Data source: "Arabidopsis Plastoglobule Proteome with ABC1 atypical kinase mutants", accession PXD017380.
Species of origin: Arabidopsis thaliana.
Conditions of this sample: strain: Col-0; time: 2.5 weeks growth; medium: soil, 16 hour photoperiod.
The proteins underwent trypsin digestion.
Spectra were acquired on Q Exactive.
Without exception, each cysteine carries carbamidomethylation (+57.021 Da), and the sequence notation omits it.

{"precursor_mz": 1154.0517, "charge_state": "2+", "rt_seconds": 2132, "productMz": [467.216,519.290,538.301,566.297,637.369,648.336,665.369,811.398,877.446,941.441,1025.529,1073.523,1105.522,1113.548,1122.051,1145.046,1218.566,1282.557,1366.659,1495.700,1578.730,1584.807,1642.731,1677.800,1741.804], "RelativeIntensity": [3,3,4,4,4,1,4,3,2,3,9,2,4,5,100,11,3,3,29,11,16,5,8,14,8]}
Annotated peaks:
y5+	519.290
y6+ +E	648.336
y7+ +Y	811.398
y9+ +TL	1025.529
y12+ +PED	1366.659
y13+ +E	1495.700
y14+ +M(ox)	1642.731
y15+ +V	1741.804
y20++	1105.522
b6+	566.297
b7+ +V	665.369
b9+ +M(ox)E	941.441
b12+ +PED	1282.557
y14-CH4SO+	1578.730
y15-CH4SO+	1677.800
y20-CH4SO++	1073.523
b9-CH4SO+	877.446
b12-CH4SO+	1218.566
a6+	538.301
a7+	637.369
p-CH4SO++	1122.051
p-H2O++	1145.046
Top candidate: PPTGNVVM(ox)EPEDTLYEGSISR (prob. 99%)
Elemental formula: C98H155N25O37S; Explained intensity: 95%; Bond coverage: 9 of 20; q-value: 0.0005; Cleavage: one end was not made by the enzyme